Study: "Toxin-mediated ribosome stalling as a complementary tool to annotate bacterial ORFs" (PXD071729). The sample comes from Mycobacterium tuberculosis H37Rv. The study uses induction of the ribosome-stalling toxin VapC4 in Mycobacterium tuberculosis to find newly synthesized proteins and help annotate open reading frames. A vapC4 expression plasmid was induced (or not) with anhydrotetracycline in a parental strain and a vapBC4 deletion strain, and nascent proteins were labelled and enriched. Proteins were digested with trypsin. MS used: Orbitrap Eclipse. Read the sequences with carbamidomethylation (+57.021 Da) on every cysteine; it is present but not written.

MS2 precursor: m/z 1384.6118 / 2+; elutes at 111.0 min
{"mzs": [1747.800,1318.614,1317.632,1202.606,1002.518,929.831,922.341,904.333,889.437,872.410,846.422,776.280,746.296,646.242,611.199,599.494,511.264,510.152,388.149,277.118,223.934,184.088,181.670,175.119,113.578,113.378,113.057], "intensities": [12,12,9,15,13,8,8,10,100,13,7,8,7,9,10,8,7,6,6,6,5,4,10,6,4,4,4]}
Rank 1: TDNGEEFEVPFADDAEIPGTWLCR (prob. 90%)
Modifications: only the fixed ones; Monoisotopic mass: 2767.2072 Da; Mass error: +0.7 ppm; Observed mass: 2767.209 Da
Labelled peaks: 175.119: y1+ | 277.118: int EF | 388.149: b4+ | 646.242: b6+ | 776.280: b7-NH3+ | 872.410: y7-NH3+ | 889.437: y7+ | 904.333: b8-H2O+ | 922.341: b8+ | 1002.518: y8+ | 1202.606: y10+ | 1317.632: y11+ | 1747.800: y15+